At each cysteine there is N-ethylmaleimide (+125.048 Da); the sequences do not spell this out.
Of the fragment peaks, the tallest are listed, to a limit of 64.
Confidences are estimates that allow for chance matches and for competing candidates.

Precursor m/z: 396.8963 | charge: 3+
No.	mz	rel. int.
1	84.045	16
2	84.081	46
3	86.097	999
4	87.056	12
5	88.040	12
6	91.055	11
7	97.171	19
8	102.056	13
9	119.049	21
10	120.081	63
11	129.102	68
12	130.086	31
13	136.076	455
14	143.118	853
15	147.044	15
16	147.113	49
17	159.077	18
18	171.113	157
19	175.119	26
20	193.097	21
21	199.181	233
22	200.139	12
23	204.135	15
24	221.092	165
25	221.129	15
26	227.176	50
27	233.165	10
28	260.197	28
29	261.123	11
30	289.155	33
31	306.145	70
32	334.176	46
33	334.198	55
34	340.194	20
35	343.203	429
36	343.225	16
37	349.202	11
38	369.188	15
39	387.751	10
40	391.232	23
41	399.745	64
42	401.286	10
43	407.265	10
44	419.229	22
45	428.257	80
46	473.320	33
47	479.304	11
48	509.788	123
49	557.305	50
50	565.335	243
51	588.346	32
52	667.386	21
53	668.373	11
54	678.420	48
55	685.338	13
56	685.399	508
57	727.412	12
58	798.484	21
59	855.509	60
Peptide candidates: {"GLYGLPDRIGK": 0.99}
Modifications: none | Calculated mass: 1187.6663 Da | Precursor mass error: +0.7 ppm | Backbone bonds with an ion: 8 of 10 | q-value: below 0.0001 | Measured neutral mass: 1187.667 Da | Residues the ladder does not order: G1-L2, R8-I9
Peak identities: {"86.097": "immonium L/I", "143.118": "a2", "685.399": "y6", "136.076": "immonium Y", "343.203": "y6++", "221.092": "YG internal", "171.113": "b2", "509.788": "y9++", "428.257": "y8++", "129.102": "y1-H2O", "399.745": "y7++", "855.509": "y8", "334.198": "y6-H2O++", "147.113": "y1", "334.176": "b3", "84.081": "immonium K-NH3", "473.320": "y4", "588.346": "y5", "130.086": "y1-NH3", "391.232": "y7-NH3++", "193.097": "YG-CO internal", "798.484": "y7", "667.386": "y6-H2O", "340.194": "y9+++", "204.135": "y2", "369.188": "PDR internal", "88.040": "immonium D", "668.373": "y6-NH3"}

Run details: organism=Drosophila melanogaster. Sample details: strain: S2R+; material: cells; genotype: control knockdown (lacZ dsRNA). The peptides result from digestion with trypsin. Peptides were fragmented with HCD and the spectra were recorded on Q Exactive Plus.